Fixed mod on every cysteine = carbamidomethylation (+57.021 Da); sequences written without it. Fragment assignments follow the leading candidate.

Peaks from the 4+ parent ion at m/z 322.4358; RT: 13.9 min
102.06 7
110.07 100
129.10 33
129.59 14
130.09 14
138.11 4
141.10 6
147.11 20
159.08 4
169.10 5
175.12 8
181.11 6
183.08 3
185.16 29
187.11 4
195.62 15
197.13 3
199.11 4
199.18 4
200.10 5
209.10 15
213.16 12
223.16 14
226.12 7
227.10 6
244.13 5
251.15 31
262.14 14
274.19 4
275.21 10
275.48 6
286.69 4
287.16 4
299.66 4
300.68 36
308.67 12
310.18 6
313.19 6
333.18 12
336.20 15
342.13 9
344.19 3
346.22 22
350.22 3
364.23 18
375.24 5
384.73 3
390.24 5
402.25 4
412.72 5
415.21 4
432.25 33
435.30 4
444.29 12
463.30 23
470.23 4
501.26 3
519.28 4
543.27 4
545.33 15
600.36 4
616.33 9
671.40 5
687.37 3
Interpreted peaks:
m/z 147.11: y1
m/z 275.21: y2
m/z 138.11: y2^2+
m/z 390.24: y3
m/z 195.62: y3^2+
m/z 519.28: y4
m/z 616.33: y5
m/z 308.67: y5^2+
m/z 687.37: y6
m/z 344.19: y6^2+
m/z 412.72: y7^2+
m/z 275.48: y7^3+
m/z 251.15: b2
m/z 364.23: b3
m/z 463.30: b4
m/z 600.36: b5
m/z 300.68: b5^2+
m/z 671.40: b6
m/z 336.20: b6^2+
m/z 384.73: b7^2+
m/z 129.10: y1-H2O
m/z 130.09: y1-NH3
m/z 129.59: y2-NH3^2+
m/z 187.11: y3-NH3^2+
m/z 501.26: y4-H2O
m/z 299.66: y5-H2O^2+
m/z 346.22: b3-H2O
m/z 223.16: a2
m/z 141.10: AP-CO internal
m/z 169.10: AP internal
m/z 181.11: HA-CO internal
m/z 185.16: LV-CO internal
m/z 199.11: PE-CO internal
m/z 209.10: HA internal
m/z 213.16: LV internal
m/z 227.10: PE internal
m/z 244.13: DK internal
m/z 342.13: PED internal
m/z 350.22: LVH internal
m/z 470.23: PEDK internal
m/z 102.06: immonium E
m/z 110.07: immonium H
Matches:
1. HLLVHAPEDKK (99%)
Theoretical neutral mass: 1285.7143 Da
Mass error: -0.1 ppm
Cleavages seen: 9 of 10
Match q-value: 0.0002
Protein match: ATP-citrate synthase (Acly, Q91V92)
Position in protein: 168-178
Taxon: Mus musculus
Precursor neutral mass: 1285.714 Da
Order taken from the database: H1-L2

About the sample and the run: Sample source (organism): Mus musculus. Sample conditions: strain: immortalized brown preadipocytes; material: conditioned medium of differentiated brown adipocytes; medium: serum-free medium, 24 h; extract: 3-kDa concentrated secreted proteins, in-gel tryptic digest. The protease here was trypsin. MS/MS acquired on Q Exactive.